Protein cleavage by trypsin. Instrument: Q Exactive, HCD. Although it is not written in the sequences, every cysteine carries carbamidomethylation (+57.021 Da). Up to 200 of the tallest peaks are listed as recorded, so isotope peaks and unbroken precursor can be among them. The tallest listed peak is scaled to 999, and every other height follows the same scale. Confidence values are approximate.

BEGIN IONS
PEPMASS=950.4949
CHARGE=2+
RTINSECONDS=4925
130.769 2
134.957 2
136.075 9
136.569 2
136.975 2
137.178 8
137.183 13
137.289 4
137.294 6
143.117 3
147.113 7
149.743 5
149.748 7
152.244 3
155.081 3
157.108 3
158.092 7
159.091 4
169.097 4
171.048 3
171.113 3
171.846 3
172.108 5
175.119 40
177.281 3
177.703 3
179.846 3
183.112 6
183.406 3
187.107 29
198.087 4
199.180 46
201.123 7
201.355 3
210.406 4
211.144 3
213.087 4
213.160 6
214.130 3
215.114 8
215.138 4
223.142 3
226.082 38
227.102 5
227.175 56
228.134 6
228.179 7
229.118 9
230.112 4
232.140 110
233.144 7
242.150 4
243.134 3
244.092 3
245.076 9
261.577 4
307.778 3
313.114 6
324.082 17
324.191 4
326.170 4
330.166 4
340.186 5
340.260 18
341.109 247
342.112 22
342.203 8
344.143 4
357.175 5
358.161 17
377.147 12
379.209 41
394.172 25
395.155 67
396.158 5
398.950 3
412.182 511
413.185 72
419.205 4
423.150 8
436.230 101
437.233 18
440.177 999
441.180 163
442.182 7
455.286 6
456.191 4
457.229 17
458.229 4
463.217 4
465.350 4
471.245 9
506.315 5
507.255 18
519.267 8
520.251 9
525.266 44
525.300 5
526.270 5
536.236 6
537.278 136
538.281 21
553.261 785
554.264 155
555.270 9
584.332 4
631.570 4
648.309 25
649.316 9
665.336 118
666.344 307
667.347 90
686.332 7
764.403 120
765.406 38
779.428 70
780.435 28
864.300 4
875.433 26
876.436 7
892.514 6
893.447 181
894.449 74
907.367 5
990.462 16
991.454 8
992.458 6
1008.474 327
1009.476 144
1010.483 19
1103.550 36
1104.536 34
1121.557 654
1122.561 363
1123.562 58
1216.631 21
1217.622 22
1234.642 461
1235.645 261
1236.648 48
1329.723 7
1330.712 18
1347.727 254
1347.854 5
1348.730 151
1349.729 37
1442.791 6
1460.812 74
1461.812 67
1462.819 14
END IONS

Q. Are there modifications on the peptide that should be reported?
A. Yes, modified as follows: cyclisation to pyroglutamate on the N-terminus.

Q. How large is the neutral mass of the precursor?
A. The m/z less the proton mass (1.00728), all multiplied by 2, is 1898.975 Da.

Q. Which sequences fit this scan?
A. (pyro)-QNDVLLILDEVQTGFGR
Match confidence: very strong
Not ruled out: n/a

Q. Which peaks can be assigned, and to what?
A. 175.119 y1, 232.140 y2, 379.209 y3, 436.230 y4, 537.278 y5, 665.336 y6, 764.403 y7, 893.447 y8, 1008.474 y9, 1121.557 y10, 1234.642 y11, 1347.727 y12, 1460.812 y13, 226.082 b2, 341.109 b3, 440.177 b4, 553.261 b5, 666.344 b6, 779.428 b7, 892.514 b8, 157.108 y1-H2O, 158.092 y1-NH3, 214.130 y2-H2O, 215.114 y2-NH3, 419.205 y4-NH3, 519.267 y5-H2O, 520.251 y5-NH3, 648.309 y6-NH3, 875.433 y8-H2O, 990.462 y9-H2O, 1103.550 y10-H2O, 1104.536 y10-NH3, 1216.631 y11-H2O, 1329.723 y12-H2O, 1442.791 y13-H2O, 324.082 b3-NH3, 423.150 b4-NH3, 536.236 b5-NH3, 198.087 a2, 313.114 a3, 412.182 a4, 525.266 a5, 199.180 int. LL-CO, 201.123 int. LD-CO, 213.160 int. VL, 227.175 int. LL, 228.134 int. VQ, 229.118 int. LD, 230.112 int. QT, 245.076 int. DE, 340.260 int. LLI, 342.203 int. ILD, 344.143 int. DEV, 357.175 int. EVQ, 358.161 int. LDE, 455.286 int. LILD, 457.229 int. LDEV, 471.245 int. ILDE, 228.179 int. LL 13C, 233.144 y2 13C, 342.112 b3 13C, 413.185 a4 13C, 437.233 y4 13C, 441.180 b4 13C, 442.182 b4 13C2, 458.229 int. LDEV 13C, 526.270 a5 13C, 538.281 y5 13C, 554.264 b5 13C, 555.270 b5 13C2, 649.316 y6-NH3 13C, 667.347 b6 13C, 765.406 y7 13C, 780.435 b7 13C, 876.436 y8-H2O 13C, 894.449 y8 13C, 1009.476 y9 13C, 1010.483 y9 13C2, 1122.561 y10 13C, 1123.562 y10 13C2, 1235.645 y11 13C, 1236.648 y11 13C2, 1348.730 y12 13C, 1349.729 y12 13C2, 1461.812 y13 13C, 1462.819 y13 13C2

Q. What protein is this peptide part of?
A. Acetylornithine aminotransferase (argD, O27392, Methanothermobacter thermautotrophicus), residues 209 to 225.

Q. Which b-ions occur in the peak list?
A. b2, b3, b4, b5, b6, b7 and b8.